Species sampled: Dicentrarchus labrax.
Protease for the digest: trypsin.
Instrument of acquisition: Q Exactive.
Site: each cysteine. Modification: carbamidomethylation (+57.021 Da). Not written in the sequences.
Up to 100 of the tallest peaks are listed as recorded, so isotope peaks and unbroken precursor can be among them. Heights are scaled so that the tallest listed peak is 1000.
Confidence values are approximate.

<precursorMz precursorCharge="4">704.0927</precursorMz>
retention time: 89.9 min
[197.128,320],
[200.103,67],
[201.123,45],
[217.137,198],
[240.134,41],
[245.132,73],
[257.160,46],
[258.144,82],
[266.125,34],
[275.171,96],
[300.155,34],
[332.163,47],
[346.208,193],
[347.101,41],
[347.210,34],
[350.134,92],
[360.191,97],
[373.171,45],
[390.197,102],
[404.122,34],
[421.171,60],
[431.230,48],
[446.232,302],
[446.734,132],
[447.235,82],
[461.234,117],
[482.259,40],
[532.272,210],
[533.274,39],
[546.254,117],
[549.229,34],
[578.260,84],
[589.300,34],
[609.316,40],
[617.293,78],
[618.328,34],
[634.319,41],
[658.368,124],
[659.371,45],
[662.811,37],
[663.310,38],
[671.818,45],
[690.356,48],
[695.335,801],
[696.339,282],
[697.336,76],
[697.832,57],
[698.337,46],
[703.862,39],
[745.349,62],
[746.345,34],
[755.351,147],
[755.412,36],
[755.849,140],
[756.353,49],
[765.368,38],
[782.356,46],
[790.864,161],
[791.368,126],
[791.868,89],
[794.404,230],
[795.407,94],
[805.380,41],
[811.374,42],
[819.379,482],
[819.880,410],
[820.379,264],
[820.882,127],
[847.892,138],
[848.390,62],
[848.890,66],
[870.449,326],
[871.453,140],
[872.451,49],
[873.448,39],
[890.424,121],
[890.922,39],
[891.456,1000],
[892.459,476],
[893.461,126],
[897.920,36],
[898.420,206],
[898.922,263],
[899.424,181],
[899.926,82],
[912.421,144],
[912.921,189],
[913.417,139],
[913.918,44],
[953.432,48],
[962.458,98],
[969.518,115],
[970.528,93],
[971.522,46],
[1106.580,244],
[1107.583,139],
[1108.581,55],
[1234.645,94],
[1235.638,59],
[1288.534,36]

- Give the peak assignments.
  y2 +QK (275.171), y3 +A (346.208), y4 +D (461.234), y5 +A (532.272), y6 +Y (695.335), y7 +V (794.404), y8 +P (891.456), y8 2+ (446.232), b2 +ML (245.132), b3 +S (332.163), b6 +IGR (658.368), b8 +PD (870.449), b9 +V (969.518), b10 +H (1106.580), b11 +Q (1234.645), b13 2+ +CD (755.351), b14 2+ +A (790.864), b15 2+ +G (819.379), b16 2+ +W (912.421), y2-H2O (257.160), y2-NH3 (258.144), b14-NH3 2+ (782.356), b17-NH3 2+ (953.432), a2 (217.137), VP internal (197.128), AQ internal (200.103), LS internal (201.123), HQ internal (266.125), CDA internal (347.101), YAD internal (350.134), PVY internal (360.191), QCD internal (404.122), YADA internal (421.171), PVYA internal (431.230), PVYAD internal (546.254), PVYADA internal (617.293), y3 M+1 (347.210), y8 2+ M+1 (446.734), y8 2+ M+2 (447.235), y5 M+1 (533.274), b6 M+1 (659.371), y6 M+1 (696.339), b13 2+ M+1 (755.849), b13 2+ M+2 (756.353), b14 2+ M+1 (791.368), b14 2+ M+2 (791.868), y7 M+1 (795.407), b15 2+ M+1 (819.880), b15 2+ M+2 (820.379), b15 2+ M+3 (820.882), b8 M+1 (871.453), b8 M+2 (872.451), b8 M+3 (873.448), y8 M+1 (892.459), y8 M+2 (893.461), b16 2+ M+1 (912.921), b16 2+ M+2 (913.417), b16 2+ M+3 (913.918), b9 M+1 (970.528), b10 M+1 (1107.583), b10 M+2 (1108.581), b11 M+1 (1235.638)

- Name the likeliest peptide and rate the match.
  - MLSIGRPDVHQCDAGWVPVYADAQK | 99%

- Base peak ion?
  The peak at m/z 891.456 is y8: the last 8 residues (PVYADAQK), charge 1+.